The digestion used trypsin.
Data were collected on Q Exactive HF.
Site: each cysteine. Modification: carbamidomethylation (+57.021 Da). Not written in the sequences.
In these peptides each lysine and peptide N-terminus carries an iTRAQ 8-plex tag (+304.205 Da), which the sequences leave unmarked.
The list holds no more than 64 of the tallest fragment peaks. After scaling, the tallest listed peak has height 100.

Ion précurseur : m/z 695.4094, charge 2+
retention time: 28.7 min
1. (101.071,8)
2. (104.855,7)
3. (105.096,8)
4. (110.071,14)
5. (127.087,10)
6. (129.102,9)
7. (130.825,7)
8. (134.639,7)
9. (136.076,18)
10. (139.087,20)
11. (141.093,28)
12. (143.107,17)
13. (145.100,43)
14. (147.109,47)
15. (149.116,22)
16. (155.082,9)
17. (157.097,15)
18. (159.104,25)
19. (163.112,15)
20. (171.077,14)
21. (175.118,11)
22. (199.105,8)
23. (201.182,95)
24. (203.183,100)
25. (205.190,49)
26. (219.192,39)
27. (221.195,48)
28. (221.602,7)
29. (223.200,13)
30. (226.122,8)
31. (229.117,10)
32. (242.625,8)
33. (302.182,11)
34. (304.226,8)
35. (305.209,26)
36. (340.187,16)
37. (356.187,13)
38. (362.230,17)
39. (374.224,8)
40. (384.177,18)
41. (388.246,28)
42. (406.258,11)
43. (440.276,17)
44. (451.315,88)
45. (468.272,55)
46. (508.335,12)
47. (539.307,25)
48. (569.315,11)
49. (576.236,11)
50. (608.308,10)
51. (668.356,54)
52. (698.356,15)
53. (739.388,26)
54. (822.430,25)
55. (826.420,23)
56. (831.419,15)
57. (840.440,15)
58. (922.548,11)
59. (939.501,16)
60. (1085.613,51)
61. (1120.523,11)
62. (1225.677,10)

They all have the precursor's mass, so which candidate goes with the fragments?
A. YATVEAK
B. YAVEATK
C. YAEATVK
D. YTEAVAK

Best fit: C
The b and y ion matches total 5 for A, 5 for B, 8 for C and 6 for D.

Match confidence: 95%
Peak identities: 451.315 is y1; 922.548 is y6; 468.272 is b1; 539.307 is b2; 668.356 is b3; 739.388 is b4; 840.440 is b5; 939.501 is b6; 822.430 is b5-H2O; 440.276 is a1; 136.076 is immonium Y; 305.209 is whole tag